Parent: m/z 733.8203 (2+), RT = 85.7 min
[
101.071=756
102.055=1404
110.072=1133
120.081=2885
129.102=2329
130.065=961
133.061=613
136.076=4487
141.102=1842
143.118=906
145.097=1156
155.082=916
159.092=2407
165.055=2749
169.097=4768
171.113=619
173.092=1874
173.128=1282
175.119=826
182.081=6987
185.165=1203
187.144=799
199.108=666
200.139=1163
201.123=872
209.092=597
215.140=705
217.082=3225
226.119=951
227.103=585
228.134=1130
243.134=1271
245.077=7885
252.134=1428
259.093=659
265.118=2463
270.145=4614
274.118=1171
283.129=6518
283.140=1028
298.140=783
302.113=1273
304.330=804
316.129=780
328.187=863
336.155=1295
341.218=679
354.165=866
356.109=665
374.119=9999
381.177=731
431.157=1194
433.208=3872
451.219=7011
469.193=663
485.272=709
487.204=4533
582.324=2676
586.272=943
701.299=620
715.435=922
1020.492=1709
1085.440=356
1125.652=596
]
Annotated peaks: 182.081: y1, 283.129: y2, 354.165: y3, 451.219: y4, 245.077: b2, 374.119: b3, 487.204: b4, 586.272: b5, 701.299: b6, 265.118: y2-H2O, 336.155: y3-H2O, 433.208: y4-H2O, 356.109: b3-H2O, 469.193: b4-H2O, 217.082: a2, 141.102: internal-PA-CO, 145.097: internal-AT-CO, 155.082: internal-AT-H2O, 169.097: internal-PA, 173.092: internal-AT, 199.108: internal-EP-CO, 209.092: internal-EP-H2O, 215.140: internal-EL-CO, 227.103: internal-EP, 243.134: internal-EL, 252.134: internal-PAT-H2O, 259.093: internal-EE, 270.145: internal-PAT, 274.118: internal-DW-CO, 298.140: internal-EPA, 302.113: internal-DW, 316.129: internal-WE, 328.187: internal-LVD, 431.157: internal-DWE, 102.055: immonium E, 136.076: immonium Y, 159.092: immonium W
Peptide candidates: {"DEELVDWEPATY": "almost certain, 99%"}
Modifications: none | Chemical formula: C66H91N13O25 | Precursor mass error: +0.8 ppm | Measured neutral mass: 1465.626 Da

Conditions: Peptides were generated by digestion with trypsin. Spectra from Q Exactive.